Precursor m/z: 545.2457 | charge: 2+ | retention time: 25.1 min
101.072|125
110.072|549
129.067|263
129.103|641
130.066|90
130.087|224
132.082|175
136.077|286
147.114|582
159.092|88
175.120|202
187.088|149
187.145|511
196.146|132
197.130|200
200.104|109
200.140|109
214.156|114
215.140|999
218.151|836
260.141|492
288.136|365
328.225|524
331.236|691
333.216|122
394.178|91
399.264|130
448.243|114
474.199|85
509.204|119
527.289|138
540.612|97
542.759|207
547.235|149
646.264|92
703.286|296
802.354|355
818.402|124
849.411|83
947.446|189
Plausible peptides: {"TWVGHDC[+57.0215]SK": "99%"}
PTMs: carbamidomethylation on C7
Formula: C46H68N14O15S
Calculated mass: 1088.4709 Da
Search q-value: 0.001
Order taken from the database: T1-W2, C7-S8
Assigned peaks: 147.114 (y1), 394.178 (y3), 509.204 (y4), 646.264 (y5), 703.286 (y6), 802.354 (y7), 288.136 (b2), 129.103 (y1-H2O), 130.087 (y1-NH3), 260.141 (a2), 110.072 (imm H), 159.092 (imm W)

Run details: The biological material was derived from Candida albicans. Sample conditions: material: isolated mitochondria; extract: FASP trypsin digest. Proteins were subjected to digestion with trypsin. Instrument used: LTQ Orbitrap Elite. Fragmentation used: HCD.